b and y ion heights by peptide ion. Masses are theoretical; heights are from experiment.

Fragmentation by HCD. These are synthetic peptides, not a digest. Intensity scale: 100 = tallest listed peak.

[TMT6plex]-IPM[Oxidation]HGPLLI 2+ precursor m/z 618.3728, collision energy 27
245.1860	3	y2
343.2543	12	b1
362.7043	4	b4++
391.2151	14	b5++
439.7414	5	b6++
455.3228	10	y4
496.2834	89	b7++
512.3442	7	y5
552.8255	100	b8++
587.3424	5	b3
649.4032	4	y6
724.4014	17	b4
781.4228	13	b5
893.4913	7	y8

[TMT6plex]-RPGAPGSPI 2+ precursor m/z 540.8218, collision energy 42
132.1019	1	y1
229.1547	100	y2
306.1950	5	b4++
316.1867	5	y3
354.7213	6	b5++
383.2321	8	b6++
386.2713	18	b1
426.7481	14	b7++
470.2609	4	y5
475.2745	6	b8++
540.3455	4	b3
611.3827	7	b4
695.3723	2	y8
708.4354	2	b5
765.4569	9	b6
852.4889	13	b7

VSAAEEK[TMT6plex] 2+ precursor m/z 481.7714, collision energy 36
187.1077	18	b2
258.1448	14	b3
329.1819	5	b4
353.2027	4	y4++
376.2757	78	y1
505.3183	100	y2
634.3609	85	y3
705.3980	62	y4
776.4351	36	y5
863.4672	14	y6

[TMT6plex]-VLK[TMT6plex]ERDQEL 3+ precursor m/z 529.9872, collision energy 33
132.1019	47	y1
261.1445	9	y2
329.2386	35	b1
389.2031	12	y3
400.2939	50	b3++
442.3227	6	b2
464.8152	91	b4++
542.8658	18	b5++
573.8195	18	y7++
600.3793	100	b6++
630.3615	47	y8++
660.3311	32	y5
664.4086	9	b7++
728.9298	15	b8++

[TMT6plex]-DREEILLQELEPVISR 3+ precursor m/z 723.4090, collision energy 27
175.1190	8	y1
251.1528	2	b2++
262.1510	6	y2
286.1818	9	y5++
315.6741	4	b3++
345.1971	3	b1
375.2350	4	y3
380.1954	11	b4++
436.7374	7	b5++
474.3035	2	y4
493.2794	23	b6++
549.8215	45	b7++
571.3562	68	y5
592.3377	3	y10++
613.8508	51	b8++
678.3721	80	b9++
700.3988	33	y6
734.9141	47	b10++
799.4354	100	b11++
813.4828	29	y7
847.9617	2	b12++
872.4675	3	b5
897.4960	9	b13++
912.5149	4	y15++
942.5255	23	y8
954.0380	6	b14++
985.5516	6	b6
997.5540	5	b15++
1070.5841	18	y9
1098.6356	7	b7
1183.6681	5	y10
1296.7522	2	y11
1409.8362	2	y12

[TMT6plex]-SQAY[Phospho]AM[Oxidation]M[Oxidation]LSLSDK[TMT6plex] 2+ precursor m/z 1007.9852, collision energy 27
317.2022	15	b1
376.2757	100	y1
445.2608	25	b2
491.3027	14	y2
516.2979	11	b3
578.3347	23	y3
691.4188	8	y4
759.3276	16	b4
778.4508	22	y5
830.3647	9	b5
891.5349	7	y6
977.4001	12	b6
1038.5703	6	y7
1237.5195	7	b8
1256.6428	6	y9
1499.6725	5	y10
1570.7096	6	y11
1639.6946	23	b12

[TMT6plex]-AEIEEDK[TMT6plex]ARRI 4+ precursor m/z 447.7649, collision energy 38
288.2030	5	y2
291.5379	60	y5+++
301.2073	29	b1
329.8802	21	y6+++
372.8944	27	y7+++
415.9086	7	y8+++
430.2499	100	b2
436.8032	8	y5++
453.6033	14	y9+++
500.9523	17	b9+++
515.3412	11	y4
543.3340	40	b3
623.3593	9	y8++
672.3766	28	b4
679.9013	8	y9++
801.4192	10	b5
916.4461	22	b6

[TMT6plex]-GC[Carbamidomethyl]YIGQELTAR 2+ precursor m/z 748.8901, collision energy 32
175.1190	100	y1
246.1561	9	y2
287.1917	17	b1
347.2037	9	y3
447.2223	22	b2
460.2878	34	y4
589.3304	5	y5
610.2856	39	b3
717.3890	8	y6
723.3697	51	b4
774.4105	32	y7
780.3912	21	b5
887.4945	15	y8
908.4498	25	b6
1037.4923	40	b7
1050.5579	12	y9
1150.5764	13	b8
1210.5885	9	y10
1251.6241	10	b9
1322.6613	14	b10

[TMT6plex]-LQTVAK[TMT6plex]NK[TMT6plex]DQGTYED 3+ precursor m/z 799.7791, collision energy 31
343.2543	24	b1
471.3128	20	b2
550.3656	18	b6++
572.3605	11	b3
607.3871	18	b7++
671.4290	16	b4
712.2784	29	y6
742.4661	16	b5
786.0161	7	b8++
828.4357	9	y10++
843.5295	100	b9++
863.9542	13	y11++
907.5588	16	b10++
913.4885	9	y12++
964.0123	13	y13++
1028.0416	33	y14++

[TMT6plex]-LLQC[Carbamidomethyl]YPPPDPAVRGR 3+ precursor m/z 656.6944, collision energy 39
175.1190	4	y1
232.1404	3	y2
328.2036	100	y6++
343.2543	12	b1
385.7170	1	y7++
434.2434	3	y8++
456.3383	17	b2
482.7698	9	y9++
487.3099	1	y4
531.2961	6	y10++
558.3470	2	y5
584.3969	29	b3
655.3998	30	y6
744.4276	28	b4
770.4268	1	y7
867.4796	5	y8
907.4909	12	b5
964.5323	5	y9
1061.5851	2	y10

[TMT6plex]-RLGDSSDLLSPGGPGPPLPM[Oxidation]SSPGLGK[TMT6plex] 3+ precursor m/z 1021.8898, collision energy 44
336.2055	11	b4++
350.7314	3	y5++
376.2757	26	y1
386.2713	15	b1
423.2375	2	b6++
433.2972	58	y2
480.7510	65	b7++
499.3554	3	b2
537.2931	13	b8++
546.3813	16	y3
556.3768	6	b3
593.8351	8	b9++
603.4027	21	y4
637.3511	8	b10++
671.4038	60	b4
700.4555	100	y5
714.3882	5	b12++
742.8990	4	b13++
758.4358	2	b5
787.4875	19	y6
819.9361	2	b15++
845.4678	5	b6
874.5195	16	y7
960.4948	79	b7
1073.5789	12	b8
1186.6630	8	b9
1273.6949	8	b10
1427.7692	3	b12
1484.7906	6	b13
1638.8649	2	b15

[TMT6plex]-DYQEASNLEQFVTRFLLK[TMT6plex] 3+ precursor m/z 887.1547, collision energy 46
345.1971	100	b1
376.2757	39	y1
489.3598	19	y2
508.2605	30	b2
602.4438	8	y3
636.3190	34	b3
749.5123	8	y4
765.3616	32	b4
836.3987	15	b5
923.4308	9	b6
1037.4738	12	b7
1150.5577	2	b8
1279.6003	1	b9